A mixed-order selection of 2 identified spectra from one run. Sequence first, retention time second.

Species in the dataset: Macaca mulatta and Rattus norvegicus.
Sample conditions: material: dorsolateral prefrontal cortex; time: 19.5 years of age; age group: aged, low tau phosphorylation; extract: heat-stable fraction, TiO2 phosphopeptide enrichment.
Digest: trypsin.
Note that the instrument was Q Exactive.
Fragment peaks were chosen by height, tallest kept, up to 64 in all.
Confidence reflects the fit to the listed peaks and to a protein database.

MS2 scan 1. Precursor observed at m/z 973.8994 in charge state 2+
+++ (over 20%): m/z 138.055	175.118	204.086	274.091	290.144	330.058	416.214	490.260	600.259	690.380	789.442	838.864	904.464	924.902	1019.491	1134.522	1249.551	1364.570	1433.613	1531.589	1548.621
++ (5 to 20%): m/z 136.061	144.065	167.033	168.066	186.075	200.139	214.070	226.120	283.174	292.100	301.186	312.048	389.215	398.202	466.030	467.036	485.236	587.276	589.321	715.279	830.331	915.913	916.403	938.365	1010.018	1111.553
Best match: TAKDS(+79.97)DDDDDVTVTVDR
Est. probability: 99%
Peak assignments: [(175.118, "y(1)+"), (200.139, "internal AK"), (283.174, "b(3)-H2O+"), (290.144, "y(2)+"), (301.186, "b(3)+"), (389.215, "y(3)+"), (398.202, "b(4)-H2O+"), (416.214, "b(4)+"), (485.236, "b(5)-H3PO4+"), (490.260, "y(4)+"), (589.321, "y(5)+"), (600.259, "b(6)-H3PO4+"), (690.380, "y(6)+"), (715.279, "b(7)-H3PO4+"), (789.442, "y(7)+"), (838.864, "y(15)-H3PO4++"), (904.464, "y(8)+"), (924.902, "p-H3PO4++"), (1019.491, "y(9)+"), (1134.522, "y(10)+"), (1249.551, "y(11)+"), (1364.570, "y(12)+"), (1433.613, "y(13)-H3PO4+"), (1531.589, "y(13)+"), (1548.621, "y(14)-H3PO4+")]
RT: 55.5 min

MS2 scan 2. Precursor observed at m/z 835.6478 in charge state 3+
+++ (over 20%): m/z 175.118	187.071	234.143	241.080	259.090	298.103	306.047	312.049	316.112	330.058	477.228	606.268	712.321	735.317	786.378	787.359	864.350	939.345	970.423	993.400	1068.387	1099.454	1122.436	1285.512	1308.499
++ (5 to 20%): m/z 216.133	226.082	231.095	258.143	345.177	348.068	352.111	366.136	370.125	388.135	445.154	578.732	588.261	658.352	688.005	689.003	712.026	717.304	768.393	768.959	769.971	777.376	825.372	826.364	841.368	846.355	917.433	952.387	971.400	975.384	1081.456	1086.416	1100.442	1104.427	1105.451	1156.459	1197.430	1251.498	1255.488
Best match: KAEQGS(+79.97)EEEEGEEEEEEGGESK
Est. probability: 99%
Peak assignments: [(187.071, "internal EG"), (216.133, "y(2)-H2O+"), (231.095, "internal EE-CO"), (234.143, "y(2)+"), (241.080, "internal EE-H2O"), (259.090, "internal EE"), (298.103, "internal EEG-H2O"), (316.112, "internal EEG"), (345.177, "y(3)-H2O+"), (370.125, "internal EEE-H2O"), (388.135, "internal EEE"), (445.154, "internal EEEG"), (477.228, "y(5)+"), (578.732, "b(11)-H3PO4++"), (588.261, "y(6)-H2O+"), (606.268, "y(6)+"), (712.321, "b(7)-H3PO4+"), (717.304, "y(7)-H2O+"), (735.317, "y(7)+"), (841.368, "b(8)-H3PO4+"), (846.355, "y(8)-H2O+"), (864.350, "y(8)+"), (939.345, "b(8)+"), (970.423, "b(9)-H3PO4+"), (975.384, "y(9)-H2O+"), (993.400, "y(9)+"), (1068.387, "b(9)+"), (1099.454, "b(10)-H3PO4+"), (1104.427, "y(10)-H2O+"), (1122.436, "y(10)+"), (1156.459, "b(11)-H3PO4+"), (1197.430, "b(10)+"), (1251.498, "y(11)+"), (1285.512, "b(12)-H3PO4+"), (1308.499, "y(12)+")]
RT: 38.2 min